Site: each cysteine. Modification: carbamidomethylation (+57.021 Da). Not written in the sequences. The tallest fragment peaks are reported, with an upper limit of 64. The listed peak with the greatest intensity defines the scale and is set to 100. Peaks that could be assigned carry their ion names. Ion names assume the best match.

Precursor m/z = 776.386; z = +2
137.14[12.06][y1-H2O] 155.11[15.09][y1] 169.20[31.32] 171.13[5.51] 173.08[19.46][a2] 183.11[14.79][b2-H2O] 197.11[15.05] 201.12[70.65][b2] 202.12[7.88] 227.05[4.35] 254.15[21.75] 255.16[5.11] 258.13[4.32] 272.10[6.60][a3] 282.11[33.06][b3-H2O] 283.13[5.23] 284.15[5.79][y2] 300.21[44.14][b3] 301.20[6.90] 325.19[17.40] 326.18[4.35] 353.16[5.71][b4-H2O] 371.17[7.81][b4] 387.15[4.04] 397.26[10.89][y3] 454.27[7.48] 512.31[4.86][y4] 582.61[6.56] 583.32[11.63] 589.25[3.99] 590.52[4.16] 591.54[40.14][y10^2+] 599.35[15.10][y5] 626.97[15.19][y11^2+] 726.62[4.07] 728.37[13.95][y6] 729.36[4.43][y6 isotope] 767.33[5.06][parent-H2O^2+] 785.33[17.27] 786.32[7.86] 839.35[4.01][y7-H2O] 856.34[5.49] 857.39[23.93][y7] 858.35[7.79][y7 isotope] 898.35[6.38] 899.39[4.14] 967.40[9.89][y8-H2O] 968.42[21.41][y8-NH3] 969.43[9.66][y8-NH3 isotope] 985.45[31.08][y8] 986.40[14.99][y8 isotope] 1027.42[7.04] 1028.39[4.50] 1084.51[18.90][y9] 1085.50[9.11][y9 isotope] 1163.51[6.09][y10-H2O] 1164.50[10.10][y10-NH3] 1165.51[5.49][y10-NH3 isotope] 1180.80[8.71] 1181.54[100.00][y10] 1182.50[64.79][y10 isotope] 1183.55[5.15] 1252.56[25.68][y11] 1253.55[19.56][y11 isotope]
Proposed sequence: EAVAPVQEESDLEK(+8) [0.99]
Molecular formula: C59[13C]6H106N14[15N]2O27
Taxon: Homo sapiens
Order not fixed by the main ion series: E1-A2

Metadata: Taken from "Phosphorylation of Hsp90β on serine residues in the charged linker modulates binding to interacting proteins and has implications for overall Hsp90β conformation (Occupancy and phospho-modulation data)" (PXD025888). Derived from Homo sapiens. Human Hsp90β phosphorylation at two linker serines was measured in cultured cell lines by targeted mass spectrometry, and compared across stresses, drugs and cellular compartments. Wild type and a non-phosphorylatable double alanine mutant were also compared for interacting proteins. Mass spectrometer used: Orbitrap Fusion. MS2 resolution: low (0.5 m/z tolerance).